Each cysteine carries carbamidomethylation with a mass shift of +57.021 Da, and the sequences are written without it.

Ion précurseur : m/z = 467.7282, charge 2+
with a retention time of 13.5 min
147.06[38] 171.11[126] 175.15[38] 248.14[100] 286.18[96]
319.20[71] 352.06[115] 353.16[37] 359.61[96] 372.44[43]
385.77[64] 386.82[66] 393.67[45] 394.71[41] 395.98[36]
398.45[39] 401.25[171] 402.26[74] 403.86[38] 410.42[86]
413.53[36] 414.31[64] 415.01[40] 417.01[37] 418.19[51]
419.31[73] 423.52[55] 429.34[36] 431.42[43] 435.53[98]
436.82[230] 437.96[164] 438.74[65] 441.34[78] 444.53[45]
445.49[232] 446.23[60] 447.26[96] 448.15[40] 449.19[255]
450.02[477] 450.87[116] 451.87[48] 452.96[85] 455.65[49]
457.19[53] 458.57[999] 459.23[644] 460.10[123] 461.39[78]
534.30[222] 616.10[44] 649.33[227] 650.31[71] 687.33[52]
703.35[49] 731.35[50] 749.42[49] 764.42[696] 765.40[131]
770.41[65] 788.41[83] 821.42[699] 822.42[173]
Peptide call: LGN[+0.9840]DSQATK
Probability correct: 0.99
Modifications: deamidation on N3; Molecular formula: C37H63N11O17; Error: +1.6 ppm; Bond coverage: 8 of 8; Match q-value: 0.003; Neutral mass: 933.442 Da
Assignments: 147.06: y1, 171.11: b2, 248.14: y2, 286.18: b3, 319.20: y3, 401.25: b4, 429.34: y4-H2O, 447.26: y4, 448.15: y4+i, 458.57: parent-H2O^2, 534.30: y5, 649.33: y6, 650.31: y6+i, 687.33: b7, 764.42: y7, 765.40: y7+i, 770.41: b8-H2O, 788.41: b8, 821.42: y8, 822.42: y8+i

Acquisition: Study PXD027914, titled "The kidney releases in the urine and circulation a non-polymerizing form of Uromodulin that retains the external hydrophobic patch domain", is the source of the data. Origin (species): Homo sapiens. Recorded for this sample: method: Orbitrap Fusion Lumos, trypsin digest, CID. Protease: trypsin. Which fragmentation method? CID. The fragment scans are low resolution (about ±0.5 m/z).